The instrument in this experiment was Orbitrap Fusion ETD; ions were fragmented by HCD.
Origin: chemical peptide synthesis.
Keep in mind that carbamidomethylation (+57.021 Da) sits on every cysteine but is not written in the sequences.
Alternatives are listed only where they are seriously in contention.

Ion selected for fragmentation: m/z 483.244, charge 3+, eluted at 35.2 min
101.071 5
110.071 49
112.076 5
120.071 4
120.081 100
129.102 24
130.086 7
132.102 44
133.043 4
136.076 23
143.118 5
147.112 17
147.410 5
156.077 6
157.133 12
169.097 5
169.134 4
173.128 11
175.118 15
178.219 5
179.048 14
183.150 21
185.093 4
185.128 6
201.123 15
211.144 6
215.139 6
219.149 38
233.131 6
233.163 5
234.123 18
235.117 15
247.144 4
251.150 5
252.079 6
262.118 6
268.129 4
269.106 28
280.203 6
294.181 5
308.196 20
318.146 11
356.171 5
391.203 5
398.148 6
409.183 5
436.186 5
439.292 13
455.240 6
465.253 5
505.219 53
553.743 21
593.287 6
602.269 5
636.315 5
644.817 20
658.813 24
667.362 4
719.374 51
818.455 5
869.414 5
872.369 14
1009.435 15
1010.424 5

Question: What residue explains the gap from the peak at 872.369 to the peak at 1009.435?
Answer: The gap comes to 137.066. The residue that fits is histidine (H), residue mass 137.059.

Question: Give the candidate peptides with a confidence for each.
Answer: MHEQQFAHPPLL
Certainty: 0.99

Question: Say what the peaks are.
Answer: 132.102 y1+; 439.292 y4+; 269.106 b2+; 398.148 b3+; 872.369 b7+; 1009.435 b8+; 505.219 b8++; 553.743 b9++; 602.269 b10++; 658.813 b11++; 183.150 int. PL-CO; 211.144 int. PL; 235.117 int. HP; 308.196 int. PPL; 356.171 int. FAH; 101.071 Imm-Q; 110.071 Imm-H; 120.081 Imm-F; 1010.424 b8+ isotope

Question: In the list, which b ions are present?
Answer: b2, b3, b7, b8, b9, b10 and b11.

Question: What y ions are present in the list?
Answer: y1 and y4.